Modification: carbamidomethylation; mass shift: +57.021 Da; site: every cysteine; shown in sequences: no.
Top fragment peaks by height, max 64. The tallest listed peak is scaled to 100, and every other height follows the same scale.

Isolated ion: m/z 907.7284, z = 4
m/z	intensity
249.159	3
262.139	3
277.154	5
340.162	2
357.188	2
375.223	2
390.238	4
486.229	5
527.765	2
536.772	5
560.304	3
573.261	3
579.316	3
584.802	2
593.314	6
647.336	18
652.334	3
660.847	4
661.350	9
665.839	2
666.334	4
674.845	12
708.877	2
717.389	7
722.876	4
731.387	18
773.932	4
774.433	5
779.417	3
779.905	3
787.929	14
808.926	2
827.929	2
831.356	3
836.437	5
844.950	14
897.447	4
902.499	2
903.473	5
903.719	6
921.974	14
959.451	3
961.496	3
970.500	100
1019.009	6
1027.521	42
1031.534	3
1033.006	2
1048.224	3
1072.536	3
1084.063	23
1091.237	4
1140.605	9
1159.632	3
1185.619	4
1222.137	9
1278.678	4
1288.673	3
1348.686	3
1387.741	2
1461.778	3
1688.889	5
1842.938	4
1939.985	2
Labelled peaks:
- int(LY-CO), 249.159
- y2, 262.139
- int(LY), 277.154
- b3-NH3, 340.162
- b3, 357.188
- y3, 375.223
- int(LLY), 390.238
- b4, 486.229
- b10-H2O++, 527.765
- b10++, 536.772
- y5, 560.304
- b5, 573.261
- b11-NH3++, 584.802
- b11++, 593.314
- y17+++, 647.336
- y6, 661.350
- b12-H2O++, 665.839
- b12-NH3++, 666.334
- b12++, 674.845
- b13-NH3++, 722.876
- b13++, 731.387
- y7, 774.433
- b14-NH3++, 779.417
- b14++, 787.929
- y14++, 808.926
- b8, 831.356
- b15-NH3++, 836.437
- b15++, 844.950
- y8, 902.499
- precursor-NH3++++, 903.473
- precursor-NH3++++ isotope, 903.719
- y16++, 921.974
- b9, 959.451
- y17-H2O++, 961.496
- y17++, 970.500
- y18-NH3++, 1019.009
- y18++, 1027.521
- y9, 1031.534
- y28+++, 1048.224
- b10, 1072.536
- y19++, 1084.063
- y29+++, 1091.237
- y20++, 1140.605
- y10, 1159.632
- b11, 1185.619
- y21++, 1222.137
- y22++, 1278.678
- y11, 1288.673
- b12, 1348.686
- y12, 1387.741
- b13, 1461.778
- b15, 1688.889
- y16, 1842.938
- y17, 1939.985
Call: NNKESSGNKLLYILNPPETQVEKEQITGQIDK (confidence 99%)
PTMs: none | Calculated monoisotopic mass: 3626.8792 Da | Error: +1.5 ppm | Explained intensity: 93% | Protein: E3 ubiquitin-protein ligase RBBP6 (RBBP6, Q7Z6E9) | Location: 1578-1609 | Taxon: Homo sapiens | Stretches of unproven order: N1-K3, S6-N8, P17-E18, T19-Q20, G28-Q29, D31-K32

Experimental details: The origin of the sample is Homo sapiens. Experimental condition: strain: HEK293T; material: cells. Enzymatic digestion was performed using trypsin. Precursor fragmentation: HCD.